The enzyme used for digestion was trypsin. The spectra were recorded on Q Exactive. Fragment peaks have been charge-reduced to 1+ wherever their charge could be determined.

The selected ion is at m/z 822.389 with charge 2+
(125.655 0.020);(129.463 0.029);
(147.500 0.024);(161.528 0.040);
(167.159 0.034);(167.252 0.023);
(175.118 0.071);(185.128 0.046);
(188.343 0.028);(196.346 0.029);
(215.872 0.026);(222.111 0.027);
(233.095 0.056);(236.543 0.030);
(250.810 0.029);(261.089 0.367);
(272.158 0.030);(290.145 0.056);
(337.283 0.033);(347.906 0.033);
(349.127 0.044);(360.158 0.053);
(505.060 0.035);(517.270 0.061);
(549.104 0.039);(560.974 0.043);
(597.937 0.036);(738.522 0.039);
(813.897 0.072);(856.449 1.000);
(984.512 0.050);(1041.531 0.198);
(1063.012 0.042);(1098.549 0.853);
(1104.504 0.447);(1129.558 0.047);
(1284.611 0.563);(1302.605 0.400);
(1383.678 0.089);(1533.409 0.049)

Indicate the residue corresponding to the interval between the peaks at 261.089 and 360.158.
Subtraction gives 99.069, which matches the residue mass of valine (V) (99.068).

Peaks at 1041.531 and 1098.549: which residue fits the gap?
Gap: 57.018 | Match: glycine (G) | Residue mass: 57.021

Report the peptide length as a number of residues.
Residue count: 16.

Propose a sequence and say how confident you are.
MEVGEGGGAPIEQVDR - very high

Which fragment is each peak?
y7 856.45, y11 1098.55, y13 1284.61, b2 261.09, y10 1041.53, y14 1383.68, y1 175.12, y4 517.27, y2 290.15, a2 233.10, b3 360.16, y9 984.51

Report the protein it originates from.
E3 ubiquitin-protein ligase UPL2 (UPL2, Q8H0T4), residues 2480 to 2495; number of other genes with the same peptide: 3.

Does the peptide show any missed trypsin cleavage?
It has none.

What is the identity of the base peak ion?
The identity of the m/z 856.449 peak is y7: the last 7 residues (PIEQVDR), charge 1+.

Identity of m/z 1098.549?
You are looking at y11 at m/z 1098.549, which corresponds to the last 11 residues (GGGAPIEQVDR), charge 1+.